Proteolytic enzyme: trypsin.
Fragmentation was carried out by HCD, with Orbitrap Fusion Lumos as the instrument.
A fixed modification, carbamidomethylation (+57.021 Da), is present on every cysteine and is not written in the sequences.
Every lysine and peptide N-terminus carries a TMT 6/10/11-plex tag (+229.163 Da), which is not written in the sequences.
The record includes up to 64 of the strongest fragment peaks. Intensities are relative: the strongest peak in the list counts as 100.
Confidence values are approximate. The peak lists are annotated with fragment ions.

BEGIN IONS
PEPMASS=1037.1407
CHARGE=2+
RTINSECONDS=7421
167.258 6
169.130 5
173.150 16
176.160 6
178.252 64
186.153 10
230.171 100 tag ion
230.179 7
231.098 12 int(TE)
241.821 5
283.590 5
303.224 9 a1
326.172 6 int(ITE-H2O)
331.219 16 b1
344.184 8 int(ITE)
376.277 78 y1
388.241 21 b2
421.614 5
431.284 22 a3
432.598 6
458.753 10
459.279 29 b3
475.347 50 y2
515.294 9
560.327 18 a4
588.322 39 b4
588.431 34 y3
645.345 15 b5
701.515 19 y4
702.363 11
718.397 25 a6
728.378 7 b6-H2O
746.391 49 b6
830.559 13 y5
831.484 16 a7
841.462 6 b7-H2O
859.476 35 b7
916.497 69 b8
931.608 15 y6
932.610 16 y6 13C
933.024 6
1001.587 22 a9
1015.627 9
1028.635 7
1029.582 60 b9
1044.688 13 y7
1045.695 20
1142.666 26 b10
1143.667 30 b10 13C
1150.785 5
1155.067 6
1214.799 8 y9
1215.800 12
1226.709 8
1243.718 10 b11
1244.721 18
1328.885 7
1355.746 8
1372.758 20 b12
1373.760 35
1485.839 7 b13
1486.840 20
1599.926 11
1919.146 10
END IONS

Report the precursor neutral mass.
2072.267 Da, i.e. (m/z − 1.00728) × 2.

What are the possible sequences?
TGAEGTLGIITEIIVK (confident, 99%)

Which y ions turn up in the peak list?
y1, y2, y3, y4, y5, y6, y7 and y9.

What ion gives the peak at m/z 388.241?
Assignment for m/z 388.241: b2, i.e. the first 2 residues (TG), charge 1+.